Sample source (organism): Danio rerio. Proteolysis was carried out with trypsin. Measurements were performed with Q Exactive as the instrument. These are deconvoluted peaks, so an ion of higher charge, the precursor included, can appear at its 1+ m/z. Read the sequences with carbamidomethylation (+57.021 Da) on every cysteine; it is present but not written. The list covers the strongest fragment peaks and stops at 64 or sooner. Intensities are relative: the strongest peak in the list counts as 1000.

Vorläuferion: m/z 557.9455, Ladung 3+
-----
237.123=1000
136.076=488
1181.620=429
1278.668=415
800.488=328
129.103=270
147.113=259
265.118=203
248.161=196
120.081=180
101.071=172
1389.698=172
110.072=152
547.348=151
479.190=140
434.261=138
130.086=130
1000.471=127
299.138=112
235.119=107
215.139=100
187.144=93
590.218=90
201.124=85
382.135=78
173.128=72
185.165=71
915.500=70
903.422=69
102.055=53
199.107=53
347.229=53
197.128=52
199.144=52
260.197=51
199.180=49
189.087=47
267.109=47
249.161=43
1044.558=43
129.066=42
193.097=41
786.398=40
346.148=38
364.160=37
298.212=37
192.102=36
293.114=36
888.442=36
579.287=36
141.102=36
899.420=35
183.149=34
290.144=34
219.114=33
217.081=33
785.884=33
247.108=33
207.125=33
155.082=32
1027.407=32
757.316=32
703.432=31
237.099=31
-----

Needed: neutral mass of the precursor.
The calculation (m/z − 1.00728) × 3 returns 1670.815 Da.

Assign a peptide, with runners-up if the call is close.
1) TYEPHEDPGVLSVTK [99%]

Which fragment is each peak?
102.055 [immonium E] | 110.072 [immonium H] | 129.103 [y1-H2O] | 130.086 [y1-NH3] | 136.076 [immonium Y] | 147.113 [y1] | 155.082 [PG internal] | 173.128 [LS-CO internal] | 201.124 [LS internal] | 207.125 [PH-CO internal] | 235.119 [PH internal] | 237.123 [a2] | 247.108 [b2-H2O] | 248.161 [y2] | 265.118 [b2] | 267.109 [HE internal] | 293.114 [YE internal] | 346.148 [EPH-H2O internal] | 347.229 [y3] | 364.160 [EPH internal] | 382.135 [HED internal] | 434.261 [y4] | 479.190 [PHED internal] | 547.348 [y5] | 703.432 [y7] | 757.316 [b6] | 785.884 [y14(2+)] | 800.488 [y8] | 1044.558 [y10] | 1181.620 [y11] | 1278.668 [y12] | 1389.698 [y13-H2O]